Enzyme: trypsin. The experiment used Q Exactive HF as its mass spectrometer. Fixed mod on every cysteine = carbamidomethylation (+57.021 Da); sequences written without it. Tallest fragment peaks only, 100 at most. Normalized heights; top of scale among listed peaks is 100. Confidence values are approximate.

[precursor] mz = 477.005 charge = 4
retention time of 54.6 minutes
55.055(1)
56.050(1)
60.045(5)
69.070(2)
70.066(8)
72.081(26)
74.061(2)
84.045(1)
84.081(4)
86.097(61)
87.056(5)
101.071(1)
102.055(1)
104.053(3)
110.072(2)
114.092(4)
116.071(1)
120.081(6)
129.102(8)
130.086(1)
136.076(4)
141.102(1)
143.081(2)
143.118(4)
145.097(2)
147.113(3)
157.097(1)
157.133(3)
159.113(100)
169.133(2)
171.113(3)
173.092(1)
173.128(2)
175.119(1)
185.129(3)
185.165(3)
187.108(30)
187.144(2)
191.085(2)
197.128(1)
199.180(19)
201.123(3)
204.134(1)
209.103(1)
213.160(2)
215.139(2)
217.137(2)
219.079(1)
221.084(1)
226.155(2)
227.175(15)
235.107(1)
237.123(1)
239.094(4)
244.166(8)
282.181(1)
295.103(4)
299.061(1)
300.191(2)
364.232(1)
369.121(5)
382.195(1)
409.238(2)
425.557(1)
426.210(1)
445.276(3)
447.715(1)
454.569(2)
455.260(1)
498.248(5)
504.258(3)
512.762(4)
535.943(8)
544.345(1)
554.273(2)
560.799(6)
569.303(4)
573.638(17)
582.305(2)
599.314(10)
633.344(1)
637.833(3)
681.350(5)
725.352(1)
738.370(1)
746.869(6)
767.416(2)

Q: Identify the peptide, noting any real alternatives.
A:
#1 SVILMSHLGRPDGSPNPK, 0.99

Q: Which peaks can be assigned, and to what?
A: a1 60.045, immonium P 70.066, immonium V 72.081, y1++ 74.061, immonium K-NH3 84.081, immonium L/I 86.097, immonium N 87.056, immonium M 104.053, immonium H 110.072, y1-H2O 129.102, y1-NH3 130.086, LG-CO internal 143.118, y1 147.113, a2 159.113, LG internal 171.113, VI-CO internal 185.165, b2 187.108, MS-CO internal 191.085, IL-CO internal 199.180, VI internal 213.160, MS internal 219.079, y2-H2O 226.155, IL internal 227.175, y2 244.166, b3-H2O 282.181, b3 300.191, y12+++ 425.557, GRPD internal 426.210, y13+++ 454.569, y4 455.260, y14+++ 498.248, y10++ 512.762, y15+++ 535.943, y11++ 569.303, y16+++ 573.638, y6 599.314, y12++ 637.833, y13++ 681.350, y14++ 746.869

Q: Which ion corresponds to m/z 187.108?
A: What appears at m/z 187.108 is b2, namely the first 2 residues (SV), charge 1+.